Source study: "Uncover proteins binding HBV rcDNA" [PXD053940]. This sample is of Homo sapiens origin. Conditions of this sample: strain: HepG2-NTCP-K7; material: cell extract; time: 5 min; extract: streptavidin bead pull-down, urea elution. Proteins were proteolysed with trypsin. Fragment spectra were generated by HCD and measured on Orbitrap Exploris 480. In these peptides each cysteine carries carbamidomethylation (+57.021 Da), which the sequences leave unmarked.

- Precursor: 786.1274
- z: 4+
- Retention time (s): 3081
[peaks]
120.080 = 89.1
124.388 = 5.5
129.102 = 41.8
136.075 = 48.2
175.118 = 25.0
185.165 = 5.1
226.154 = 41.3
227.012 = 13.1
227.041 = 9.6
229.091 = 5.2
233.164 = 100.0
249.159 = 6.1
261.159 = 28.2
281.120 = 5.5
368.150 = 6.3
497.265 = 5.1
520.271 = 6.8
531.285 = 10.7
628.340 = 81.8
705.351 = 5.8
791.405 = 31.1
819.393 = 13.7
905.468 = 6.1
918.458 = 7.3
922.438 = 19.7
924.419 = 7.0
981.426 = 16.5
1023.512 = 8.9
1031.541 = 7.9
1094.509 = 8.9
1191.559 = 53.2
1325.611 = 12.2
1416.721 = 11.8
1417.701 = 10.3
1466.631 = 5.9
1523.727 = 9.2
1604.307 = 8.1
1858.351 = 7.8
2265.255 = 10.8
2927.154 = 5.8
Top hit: FLYGDEEEDLKAESVPKPLGSSESEVMR (very likely)
Modifications: none | Bond coverage: 6 of 27 | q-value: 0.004 | Species: Homo sapiens | Precursor neutral mass: 3140.480 Da
Identified fragments: 120.080 imm(F); 136.075 imm(Y); 175.118 y1; 226.154 int(PK); 233.164 a2; 261.159 b2; 981.426 y9; 1094.509 y10; 1191.559 y11; 1416.721 y13
Further peaks fit a co-eluting peptide: KDLYANNVLSGGTTMYPGIADR (3+), giving 520.271 b4; 531.285 y5; 628.340 y6; 705.351 b6; 791.405 y7; 819.393 b7; 922.438 y8; 1325.611 y13